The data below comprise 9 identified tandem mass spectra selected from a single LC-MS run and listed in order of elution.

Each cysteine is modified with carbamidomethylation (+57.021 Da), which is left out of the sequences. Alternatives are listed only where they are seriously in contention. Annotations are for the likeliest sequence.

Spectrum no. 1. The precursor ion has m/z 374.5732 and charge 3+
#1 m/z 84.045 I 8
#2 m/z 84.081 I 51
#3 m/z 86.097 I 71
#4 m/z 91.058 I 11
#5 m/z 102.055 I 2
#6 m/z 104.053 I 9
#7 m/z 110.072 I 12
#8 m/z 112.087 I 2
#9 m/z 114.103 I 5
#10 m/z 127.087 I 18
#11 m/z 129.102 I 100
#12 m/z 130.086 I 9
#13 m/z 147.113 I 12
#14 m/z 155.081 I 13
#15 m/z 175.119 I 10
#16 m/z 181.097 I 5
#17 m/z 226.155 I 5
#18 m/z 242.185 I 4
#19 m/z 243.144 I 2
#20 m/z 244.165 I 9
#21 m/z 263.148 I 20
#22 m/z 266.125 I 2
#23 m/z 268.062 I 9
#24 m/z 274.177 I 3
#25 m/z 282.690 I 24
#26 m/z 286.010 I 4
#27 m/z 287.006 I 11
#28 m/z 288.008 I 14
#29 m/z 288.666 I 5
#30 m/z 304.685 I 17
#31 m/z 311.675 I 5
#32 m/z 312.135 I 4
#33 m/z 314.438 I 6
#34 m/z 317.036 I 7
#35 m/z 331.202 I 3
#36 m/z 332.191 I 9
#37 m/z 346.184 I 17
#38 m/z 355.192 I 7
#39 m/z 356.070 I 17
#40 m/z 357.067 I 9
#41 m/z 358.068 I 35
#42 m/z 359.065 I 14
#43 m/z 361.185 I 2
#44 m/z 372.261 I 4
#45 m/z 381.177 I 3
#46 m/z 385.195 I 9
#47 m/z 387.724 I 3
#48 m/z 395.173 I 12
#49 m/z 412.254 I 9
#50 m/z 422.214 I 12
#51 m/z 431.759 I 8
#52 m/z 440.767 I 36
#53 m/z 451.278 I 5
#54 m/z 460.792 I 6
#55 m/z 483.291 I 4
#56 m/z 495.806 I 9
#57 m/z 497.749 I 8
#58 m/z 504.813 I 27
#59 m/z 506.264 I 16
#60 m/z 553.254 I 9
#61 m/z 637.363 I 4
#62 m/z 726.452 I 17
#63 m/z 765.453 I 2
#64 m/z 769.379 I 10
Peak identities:
mz,ion
84.045,imm. E-H2O
84.081,imm. K-NH3
86.097,imm. L/I
102.055,imm. E
129.102,y1-H2O
130.086,y1-NH3
147.113,y1
226.155,y2-H2O
242.185,b2
244.165,y2
372.261,y3
381.177,internal-GPPE
412.254,y7++
431.759,y8-H2O++
440.767,y8++
483.291,internal-PEKK
495.806,y9-H2O++
504.813,y9++
726.452,y6
Possible sequences:
  LKGPPEKKPK 99%
Intensity explained: 48%
Precursor neutral mass: 1120.698 Da

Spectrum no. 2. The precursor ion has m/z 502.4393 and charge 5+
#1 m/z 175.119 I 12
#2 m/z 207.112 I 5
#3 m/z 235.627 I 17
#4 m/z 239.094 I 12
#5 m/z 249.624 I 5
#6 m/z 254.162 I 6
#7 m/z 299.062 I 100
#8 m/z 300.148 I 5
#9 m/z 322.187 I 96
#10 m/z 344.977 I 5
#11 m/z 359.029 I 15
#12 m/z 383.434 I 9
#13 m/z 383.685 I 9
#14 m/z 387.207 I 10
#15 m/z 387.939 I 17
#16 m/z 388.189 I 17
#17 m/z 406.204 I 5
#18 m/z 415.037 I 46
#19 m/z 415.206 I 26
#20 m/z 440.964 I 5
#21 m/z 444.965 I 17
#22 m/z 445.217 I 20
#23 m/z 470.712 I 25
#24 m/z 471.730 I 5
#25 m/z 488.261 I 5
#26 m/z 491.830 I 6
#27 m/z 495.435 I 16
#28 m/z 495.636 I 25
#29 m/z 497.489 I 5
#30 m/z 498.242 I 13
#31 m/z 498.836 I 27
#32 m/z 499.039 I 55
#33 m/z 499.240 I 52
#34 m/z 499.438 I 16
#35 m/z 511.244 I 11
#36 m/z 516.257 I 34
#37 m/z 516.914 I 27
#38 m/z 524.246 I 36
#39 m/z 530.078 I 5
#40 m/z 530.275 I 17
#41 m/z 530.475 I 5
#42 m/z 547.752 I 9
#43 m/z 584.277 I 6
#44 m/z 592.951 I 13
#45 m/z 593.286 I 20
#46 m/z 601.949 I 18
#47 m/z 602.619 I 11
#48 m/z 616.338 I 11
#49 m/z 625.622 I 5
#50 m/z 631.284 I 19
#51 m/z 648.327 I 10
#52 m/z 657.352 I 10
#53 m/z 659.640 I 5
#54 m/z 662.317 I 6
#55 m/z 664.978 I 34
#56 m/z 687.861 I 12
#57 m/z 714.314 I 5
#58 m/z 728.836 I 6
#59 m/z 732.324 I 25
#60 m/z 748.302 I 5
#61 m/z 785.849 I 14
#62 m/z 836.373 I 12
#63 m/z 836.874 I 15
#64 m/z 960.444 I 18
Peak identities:
mz,ion
175.119,y1
249.624,b6-H2O++
300.148,b7-H2O++
322.187,y2
387.207,a5
415.206,b5
488.261,a6
498.242,b6-H2O
498.836,precursor-H2O^5
499.039,precursor-NH3^5
499.240,precursor-NH3^5 isotope
499.438,precursor-NH3^5 2nd isotope
516.257,b6
516.914,y12+++
524.246,y4
584.277,b16+++
592.951,y14+++
593.286,y14+++ isotope
631.284,y15+++
662.317,b18+++
664.978,y16+++
714.314,b8-H2O
732.324,b8
960.444,b10
Possible sequences:
  GRGSGTTDLDFRDRDTPHSDFR 90%
Intensity explained: 50%
Protein match: RNA-binding protein 6 (RBM6, P78332)
Position in protein: 237-258
Precursor neutral mass: 2507.160 Da

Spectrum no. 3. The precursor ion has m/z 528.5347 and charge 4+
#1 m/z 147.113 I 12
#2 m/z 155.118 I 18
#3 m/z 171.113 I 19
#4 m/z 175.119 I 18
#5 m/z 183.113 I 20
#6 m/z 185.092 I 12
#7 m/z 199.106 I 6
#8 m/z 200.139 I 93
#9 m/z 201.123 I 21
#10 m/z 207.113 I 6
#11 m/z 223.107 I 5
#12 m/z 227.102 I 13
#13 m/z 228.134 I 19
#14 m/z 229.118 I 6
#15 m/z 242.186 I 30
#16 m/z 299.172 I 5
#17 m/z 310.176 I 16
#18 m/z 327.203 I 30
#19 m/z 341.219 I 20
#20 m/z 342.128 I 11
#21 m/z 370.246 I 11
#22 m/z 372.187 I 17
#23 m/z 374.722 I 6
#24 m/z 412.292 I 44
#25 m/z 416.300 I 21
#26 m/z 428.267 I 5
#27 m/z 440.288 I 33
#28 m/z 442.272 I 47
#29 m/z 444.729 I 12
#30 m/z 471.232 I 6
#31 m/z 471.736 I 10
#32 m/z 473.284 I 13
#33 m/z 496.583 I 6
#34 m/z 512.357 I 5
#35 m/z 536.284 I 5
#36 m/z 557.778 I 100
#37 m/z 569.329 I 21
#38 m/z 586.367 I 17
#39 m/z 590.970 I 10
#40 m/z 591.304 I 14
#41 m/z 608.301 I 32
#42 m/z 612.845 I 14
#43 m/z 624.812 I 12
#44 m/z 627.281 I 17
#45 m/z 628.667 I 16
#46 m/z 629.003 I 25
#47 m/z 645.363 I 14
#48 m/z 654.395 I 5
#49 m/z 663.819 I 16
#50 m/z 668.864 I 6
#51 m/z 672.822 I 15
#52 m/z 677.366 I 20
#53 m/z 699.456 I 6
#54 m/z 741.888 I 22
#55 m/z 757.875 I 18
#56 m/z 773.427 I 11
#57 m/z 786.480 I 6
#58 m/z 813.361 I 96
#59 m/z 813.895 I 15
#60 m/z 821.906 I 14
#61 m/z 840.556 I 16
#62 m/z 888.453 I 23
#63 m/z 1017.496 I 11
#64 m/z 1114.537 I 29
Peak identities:
mz,ion
147.113,y1
171.113,internal-GI
199.106,internal-TP
200.139,a2
201.123,internal-DL-CO
227.102,internal-PE
228.134,b2
229.118,internal-DL
242.186,internal-LK
299.172,internal-QGI
341.219,b3
342.128,internal-PED
370.246,internal-LKQ
372.187,y9+++
416.300,y3
444.729,y7++
557.778,y9++
590.970,y15+++
591.304,y15+++ isotope
608.301,y10++
628.667,y16+++
629.003,y16+++ isotope
645.363,y5
654.395,b6
663.819,y11-H2O++
672.822,y11++
757.875,y13++
773.427,y6
821.906,y14++
888.453,y7
1017.496,y8
1114.537,y9
Possible sequences:
  NILKQGIETPEDQNDLRK 99%
Intensity explained: 54%
Protein match: Splicing factor 1 (SF1, Q15637)
Position in protein: 224-241
Precursor neutral mass: 2110.110 Da

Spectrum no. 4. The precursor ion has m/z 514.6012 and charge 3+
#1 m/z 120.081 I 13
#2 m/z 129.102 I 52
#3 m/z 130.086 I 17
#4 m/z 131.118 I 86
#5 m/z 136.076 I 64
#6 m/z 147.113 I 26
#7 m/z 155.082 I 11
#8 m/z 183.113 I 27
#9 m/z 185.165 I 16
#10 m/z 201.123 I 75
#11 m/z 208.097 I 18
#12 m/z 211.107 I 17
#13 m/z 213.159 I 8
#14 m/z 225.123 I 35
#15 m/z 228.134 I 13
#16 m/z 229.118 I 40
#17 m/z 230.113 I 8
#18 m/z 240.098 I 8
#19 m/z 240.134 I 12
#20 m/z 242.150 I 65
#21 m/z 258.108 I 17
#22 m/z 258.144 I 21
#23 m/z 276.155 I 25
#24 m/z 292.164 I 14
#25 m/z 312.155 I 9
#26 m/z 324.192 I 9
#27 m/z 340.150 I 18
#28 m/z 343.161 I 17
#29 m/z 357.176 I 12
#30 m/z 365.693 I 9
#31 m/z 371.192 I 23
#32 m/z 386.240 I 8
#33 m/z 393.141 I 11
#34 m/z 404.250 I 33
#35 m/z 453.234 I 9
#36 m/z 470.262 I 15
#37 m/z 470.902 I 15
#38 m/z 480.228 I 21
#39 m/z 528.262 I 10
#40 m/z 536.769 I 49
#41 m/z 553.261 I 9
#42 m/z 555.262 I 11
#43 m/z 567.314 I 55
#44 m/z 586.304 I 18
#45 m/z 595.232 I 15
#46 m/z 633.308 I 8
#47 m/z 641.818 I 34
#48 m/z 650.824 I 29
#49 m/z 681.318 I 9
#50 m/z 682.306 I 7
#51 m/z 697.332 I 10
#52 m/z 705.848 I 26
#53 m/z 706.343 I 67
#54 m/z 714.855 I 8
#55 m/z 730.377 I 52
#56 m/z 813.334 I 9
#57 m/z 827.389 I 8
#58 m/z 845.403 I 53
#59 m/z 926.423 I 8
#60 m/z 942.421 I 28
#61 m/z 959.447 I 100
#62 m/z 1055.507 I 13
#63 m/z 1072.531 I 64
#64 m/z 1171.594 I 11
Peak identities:
mz,ion
129.102,y1-H2O
130.086,y1-NH3
136.076,imm. Y
147.113,y1
185.165,internal-VL-CO
201.123,internal-EV-CO
211.107,internal-EV-H2O
213.159,internal-VL
225.123,b2-NH3
228.134,internal-LN
229.118,internal-EV
230.113,internal-QE-CO
240.098,internal-QE-H2O
242.150,b2
258.108,internal-QE
258.144,y2-H2O
276.155,y2
292.164,internal-YK
343.161,internal-LND
357.176,y5-NH3++
365.693,y5++
371.192,b3
386.240,y3-H2O
393.141,internal-NDY
404.250,y3
453.234,b4-NH3
470.262,b4
480.228,y7++
536.769,y8++
567.314,y4
586.304,y9++
641.818,y10-H2O++
650.824,y10++
705.848,y11-H2O++
706.343,y11-NH3++
714.855,y11++
730.377,y5
827.389,y6-H2O
845.403,y6
942.421,y7-NH3
959.447,y7
1055.507,y8-NH3
1072.531,y8
1171.594,y9
Possible sequences:
  LQEVLNDYYKEK 99%
Intensity explained: 81%
Protein match: Protein LTV1 homolog (LTV1, Q96GA3)
Position in protein: 294-305
Precursor neutral mass: 1540.782 Da

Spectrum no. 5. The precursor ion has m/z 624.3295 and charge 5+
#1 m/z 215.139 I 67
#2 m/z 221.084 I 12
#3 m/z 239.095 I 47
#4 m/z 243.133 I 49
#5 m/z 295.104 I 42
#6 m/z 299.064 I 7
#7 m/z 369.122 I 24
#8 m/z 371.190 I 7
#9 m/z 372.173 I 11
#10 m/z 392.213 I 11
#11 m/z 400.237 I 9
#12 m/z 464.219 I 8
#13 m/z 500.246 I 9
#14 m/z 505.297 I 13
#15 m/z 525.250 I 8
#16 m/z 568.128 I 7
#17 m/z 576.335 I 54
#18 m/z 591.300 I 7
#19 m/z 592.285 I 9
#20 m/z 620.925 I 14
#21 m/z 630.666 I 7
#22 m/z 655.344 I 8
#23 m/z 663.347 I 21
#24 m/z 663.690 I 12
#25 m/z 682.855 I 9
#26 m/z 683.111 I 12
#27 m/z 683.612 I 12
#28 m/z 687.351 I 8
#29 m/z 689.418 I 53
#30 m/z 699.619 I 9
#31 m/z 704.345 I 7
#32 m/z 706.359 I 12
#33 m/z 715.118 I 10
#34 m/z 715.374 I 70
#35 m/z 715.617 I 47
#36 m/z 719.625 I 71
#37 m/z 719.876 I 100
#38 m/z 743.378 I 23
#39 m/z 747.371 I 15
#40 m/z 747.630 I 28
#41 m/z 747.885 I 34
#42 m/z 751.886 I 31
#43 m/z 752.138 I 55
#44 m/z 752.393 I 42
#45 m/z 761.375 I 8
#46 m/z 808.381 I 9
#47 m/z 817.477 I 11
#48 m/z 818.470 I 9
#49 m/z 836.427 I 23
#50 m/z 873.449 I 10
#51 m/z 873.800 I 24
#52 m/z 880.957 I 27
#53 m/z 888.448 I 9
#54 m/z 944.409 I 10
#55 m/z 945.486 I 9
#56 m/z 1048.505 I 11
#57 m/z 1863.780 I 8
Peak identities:
mz,ion
215.139,a2
243.133,b2
371.190,internal-EQL
372.173,b3
392.213,y4
400.237,y8-H2O++
500.246,internal-ENKQ
505.297,y5
576.335,y6
620.925,precursor-NH3^5
663.347,y18+++
689.418,y7
706.359,y19+++
817.477,y8
836.427,y15-H2O++
880.957,y16++
888.448,b7
Possible sequences:
  LEEQLM[Oxidation]KLEVQATDREENKQIALGTSK 90%
Intensity explained: 31%
Protein match: DNA topoisomerase 1 (TOP1, P11387)
Position in protein: 694-720
Precursor neutral mass: 3116.611 Da

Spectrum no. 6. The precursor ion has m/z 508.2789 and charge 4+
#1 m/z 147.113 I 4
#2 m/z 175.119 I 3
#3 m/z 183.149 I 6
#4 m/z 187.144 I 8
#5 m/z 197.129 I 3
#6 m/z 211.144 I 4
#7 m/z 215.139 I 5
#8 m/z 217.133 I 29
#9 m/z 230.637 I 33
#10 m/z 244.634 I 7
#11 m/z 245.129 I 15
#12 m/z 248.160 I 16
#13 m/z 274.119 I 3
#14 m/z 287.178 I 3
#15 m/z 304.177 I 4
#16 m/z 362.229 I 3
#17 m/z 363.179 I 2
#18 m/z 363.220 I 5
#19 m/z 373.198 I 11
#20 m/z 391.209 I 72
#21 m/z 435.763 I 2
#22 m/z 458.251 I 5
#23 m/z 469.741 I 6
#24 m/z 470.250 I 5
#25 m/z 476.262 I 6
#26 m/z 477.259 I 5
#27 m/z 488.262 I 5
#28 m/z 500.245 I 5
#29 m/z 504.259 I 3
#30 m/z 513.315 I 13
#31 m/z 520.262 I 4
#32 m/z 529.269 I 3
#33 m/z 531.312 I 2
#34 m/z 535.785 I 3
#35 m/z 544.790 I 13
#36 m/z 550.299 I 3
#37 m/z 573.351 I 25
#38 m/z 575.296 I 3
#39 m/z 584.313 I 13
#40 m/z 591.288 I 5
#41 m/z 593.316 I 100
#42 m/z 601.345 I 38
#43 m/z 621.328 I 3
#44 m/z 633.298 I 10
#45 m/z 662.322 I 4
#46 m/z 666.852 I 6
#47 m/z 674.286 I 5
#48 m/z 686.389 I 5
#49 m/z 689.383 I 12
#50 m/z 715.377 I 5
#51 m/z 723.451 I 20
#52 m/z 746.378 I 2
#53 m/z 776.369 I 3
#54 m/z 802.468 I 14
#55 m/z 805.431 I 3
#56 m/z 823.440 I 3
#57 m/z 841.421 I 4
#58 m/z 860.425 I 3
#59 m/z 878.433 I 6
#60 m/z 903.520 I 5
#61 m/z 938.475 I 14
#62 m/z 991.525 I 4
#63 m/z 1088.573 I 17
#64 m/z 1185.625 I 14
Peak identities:
mz,ion
147.113,y1
183.149,internal-PI-CO
211.144,internal-PI
217.133,internal-PF-CO
244.634,b4++
245.129,internal-PF
248.160,y2
304.177,b2
373.198,b3-H2O
391.209,b3
470.250,b4-H2O
488.262,b4
500.245,y4
535.785,y9-H2O++
544.790,y9++
573.351,a5
584.313,b5-NH3
593.316,y10++
601.345,b5
666.852,y11++
686.389,internal-PPLSYK
715.377,y12++
860.425,y7-H2O
878.433,y7
991.525,y8
1088.573,y9
1185.625,y10
Possible sequences:
  RFSPIPFPPLSYKHDTK 99%
Intensity explained: 65%
Protein match: Pre-mRNA-processing-splicing factor 8 (PRPF8, Q6P2Q9)
Position in protein: 821-837
Precursor neutral mass: 2029.086 Da

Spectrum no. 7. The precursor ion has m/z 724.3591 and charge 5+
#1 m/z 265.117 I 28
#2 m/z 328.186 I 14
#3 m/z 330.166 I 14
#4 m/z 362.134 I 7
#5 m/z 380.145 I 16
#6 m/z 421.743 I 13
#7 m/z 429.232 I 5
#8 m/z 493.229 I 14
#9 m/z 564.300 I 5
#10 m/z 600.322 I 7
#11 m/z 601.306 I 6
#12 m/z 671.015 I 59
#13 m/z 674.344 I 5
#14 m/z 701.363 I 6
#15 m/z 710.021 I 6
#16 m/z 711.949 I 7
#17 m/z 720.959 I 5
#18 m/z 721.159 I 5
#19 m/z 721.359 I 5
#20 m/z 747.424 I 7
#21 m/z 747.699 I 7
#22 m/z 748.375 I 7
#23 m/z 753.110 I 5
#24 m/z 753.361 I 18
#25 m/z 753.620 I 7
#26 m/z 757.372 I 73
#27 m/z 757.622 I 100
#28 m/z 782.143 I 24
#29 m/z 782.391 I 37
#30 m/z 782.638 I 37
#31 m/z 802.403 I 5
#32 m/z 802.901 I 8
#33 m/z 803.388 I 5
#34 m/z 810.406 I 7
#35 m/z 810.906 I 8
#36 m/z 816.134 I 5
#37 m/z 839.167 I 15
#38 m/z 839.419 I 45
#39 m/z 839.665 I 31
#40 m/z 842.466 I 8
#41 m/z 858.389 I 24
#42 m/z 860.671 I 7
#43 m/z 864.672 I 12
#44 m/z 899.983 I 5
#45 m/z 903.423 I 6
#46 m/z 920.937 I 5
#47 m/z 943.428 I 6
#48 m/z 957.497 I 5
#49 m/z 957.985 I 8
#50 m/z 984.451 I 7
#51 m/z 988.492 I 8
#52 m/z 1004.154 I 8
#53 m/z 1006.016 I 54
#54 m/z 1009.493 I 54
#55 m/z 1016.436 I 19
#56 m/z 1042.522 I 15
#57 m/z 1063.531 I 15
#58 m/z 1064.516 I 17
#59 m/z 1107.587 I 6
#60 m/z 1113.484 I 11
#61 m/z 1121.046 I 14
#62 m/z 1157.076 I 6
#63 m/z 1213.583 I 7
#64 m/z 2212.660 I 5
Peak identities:
mz,ion
265.117,b2
328.186,internal-DLV
330.166,internal-TDL
362.134,b3-H2O
380.145,b3
429.232,internal-TDLV
493.229,b4
600.322,y15+++
671.015,y17+++
701.363,y12++
720.959,precursor-NH3^5
721.159,precursor-NH3^5 isotope
721.359,precursor-NH3^5 2nd isotope
747.424,y6
747.699,y19+++
899.983,y15++
957.497,y16++
1006.016,y17++
1009.493,y26+++
1042.522,y27+++
1063.531,y18++
1121.046,y19++
1213.583,y21++
Possible sequences:
  YTDLVPKEVM[Oxidation]NADDPDLQRPDEEAIKEITEK 90%
Intensity explained: 37%
Protein match: SNW domain-containing protein 1 (SNW1, Q13573)
Position in protein: 116-146
Precursor neutral mass: 3616.759 Da

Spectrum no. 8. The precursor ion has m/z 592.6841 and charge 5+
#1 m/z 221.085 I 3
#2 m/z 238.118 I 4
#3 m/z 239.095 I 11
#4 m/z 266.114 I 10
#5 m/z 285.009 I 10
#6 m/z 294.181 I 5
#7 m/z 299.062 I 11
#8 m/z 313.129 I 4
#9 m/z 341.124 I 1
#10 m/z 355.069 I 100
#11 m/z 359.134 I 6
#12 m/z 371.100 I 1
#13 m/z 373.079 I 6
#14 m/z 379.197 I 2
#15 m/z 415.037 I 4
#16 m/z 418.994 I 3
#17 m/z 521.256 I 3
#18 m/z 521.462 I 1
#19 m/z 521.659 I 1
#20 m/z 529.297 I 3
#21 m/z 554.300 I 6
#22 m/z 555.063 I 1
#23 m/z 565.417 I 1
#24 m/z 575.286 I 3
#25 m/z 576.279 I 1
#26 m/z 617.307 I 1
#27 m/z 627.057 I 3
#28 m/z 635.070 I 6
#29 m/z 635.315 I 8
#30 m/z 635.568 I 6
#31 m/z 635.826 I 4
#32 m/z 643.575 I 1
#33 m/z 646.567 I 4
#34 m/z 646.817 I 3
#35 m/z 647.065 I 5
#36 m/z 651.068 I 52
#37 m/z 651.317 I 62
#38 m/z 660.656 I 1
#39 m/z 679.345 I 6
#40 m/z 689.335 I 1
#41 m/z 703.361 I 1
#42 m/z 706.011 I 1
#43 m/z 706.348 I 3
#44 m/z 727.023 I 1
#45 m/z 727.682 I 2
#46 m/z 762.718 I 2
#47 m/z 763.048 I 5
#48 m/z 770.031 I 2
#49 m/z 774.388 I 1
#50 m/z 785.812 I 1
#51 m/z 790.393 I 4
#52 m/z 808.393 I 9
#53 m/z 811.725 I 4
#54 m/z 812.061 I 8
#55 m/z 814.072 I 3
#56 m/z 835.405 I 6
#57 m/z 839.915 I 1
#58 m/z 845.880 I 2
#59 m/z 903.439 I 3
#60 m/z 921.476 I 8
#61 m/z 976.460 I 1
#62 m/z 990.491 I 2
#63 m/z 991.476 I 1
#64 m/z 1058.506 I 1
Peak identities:
mz,ion
294.181,y2
341.124,b3-H2O
359.134,b3
706.011,y17+++
706.348,y17+++ isotope
762.718,y19+++
811.725,y20+++
812.061,y20+++ isotope
835.405,y21+++
839.915,y13++
1058.506,y17++
Possible sequences:
  DGWPAM[Oxidation]GIHGDKSQQERDWVLNEFK 90%
Intensity explained: 9%
Protein match: Probable ATP-dependent RNA helicase DDX5 (DDX5, P17844)
Position in protein: 364-388
Precursor neutral mass: 2958.384 Da

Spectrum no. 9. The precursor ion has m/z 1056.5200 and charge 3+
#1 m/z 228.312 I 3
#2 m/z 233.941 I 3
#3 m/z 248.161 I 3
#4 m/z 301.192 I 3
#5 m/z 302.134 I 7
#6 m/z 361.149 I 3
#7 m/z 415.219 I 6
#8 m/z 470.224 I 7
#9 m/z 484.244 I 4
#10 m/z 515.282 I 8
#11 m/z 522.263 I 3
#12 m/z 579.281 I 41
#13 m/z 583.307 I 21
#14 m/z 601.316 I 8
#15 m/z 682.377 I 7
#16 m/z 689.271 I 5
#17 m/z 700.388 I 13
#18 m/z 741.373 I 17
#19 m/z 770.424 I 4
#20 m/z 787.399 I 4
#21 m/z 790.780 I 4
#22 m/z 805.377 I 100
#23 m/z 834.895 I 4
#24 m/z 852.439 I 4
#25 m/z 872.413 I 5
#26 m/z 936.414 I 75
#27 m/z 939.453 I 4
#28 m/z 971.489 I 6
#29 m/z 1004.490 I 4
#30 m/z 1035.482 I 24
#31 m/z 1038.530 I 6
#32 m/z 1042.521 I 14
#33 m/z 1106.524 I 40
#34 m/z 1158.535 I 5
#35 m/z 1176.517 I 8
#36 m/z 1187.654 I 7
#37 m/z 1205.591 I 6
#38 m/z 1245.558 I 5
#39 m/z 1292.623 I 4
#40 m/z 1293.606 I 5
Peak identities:
mz,ion
248.161,y2
302.134,b3
415.219,b4
484.244,b5-H2O
515.282,y5-CH4SO
579.281,y5
583.307,b6-H2O
601.316,b6
682.377,b7-H2O
700.388,b7
741.373,y7-CH4SO
805.377,y7
872.413,y8-CH4SO
936.414,y8
971.489,y9-CH4SO
1035.482,y9
1042.521,y10-CH4SO
1106.524,y10
1187.654,b12
1205.591,y11
1292.623,y12
Possible sequences:
  TAELSVVSTSVISEQSEQSVAVMPEPSM[Oxidation]TK 90%
Intensity explained: 83%
Protein match: Protein SON (SON, P18583)
Position in protein: 211-240
Precursor neutral mass: 3166.538 Da

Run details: Sample: Homo sapiens. Recorded for this sample: strain: HEK293T; material: cells. Digestion: trypsin. For these spectra the fragmentation method was HCD.